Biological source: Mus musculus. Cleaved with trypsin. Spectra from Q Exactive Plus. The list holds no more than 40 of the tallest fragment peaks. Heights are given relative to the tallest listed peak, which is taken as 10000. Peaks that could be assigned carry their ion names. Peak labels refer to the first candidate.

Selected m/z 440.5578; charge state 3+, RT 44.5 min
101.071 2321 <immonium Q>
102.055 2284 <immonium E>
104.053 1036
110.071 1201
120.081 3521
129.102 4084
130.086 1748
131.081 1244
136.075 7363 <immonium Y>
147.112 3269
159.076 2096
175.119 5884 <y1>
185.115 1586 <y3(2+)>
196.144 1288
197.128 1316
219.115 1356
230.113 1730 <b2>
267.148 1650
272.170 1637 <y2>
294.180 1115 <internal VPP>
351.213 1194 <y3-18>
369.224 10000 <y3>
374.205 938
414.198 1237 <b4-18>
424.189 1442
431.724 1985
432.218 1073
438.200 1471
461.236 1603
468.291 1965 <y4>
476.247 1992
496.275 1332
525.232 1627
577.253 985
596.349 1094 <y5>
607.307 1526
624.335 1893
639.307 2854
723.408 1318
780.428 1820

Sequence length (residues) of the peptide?
The peptide is 11 residues long.

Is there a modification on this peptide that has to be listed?
No modifications to list.

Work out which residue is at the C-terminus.
R = arginine.

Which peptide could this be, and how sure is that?
TQTTYEQVPPR
Assignment confidence: 99%
Alternatives: none close

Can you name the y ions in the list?
y1, y2, y3, y4 and y5.

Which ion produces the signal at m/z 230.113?
m/z 230.113 is identified as b2, representing the first 2 residues (TQ), charge 1+.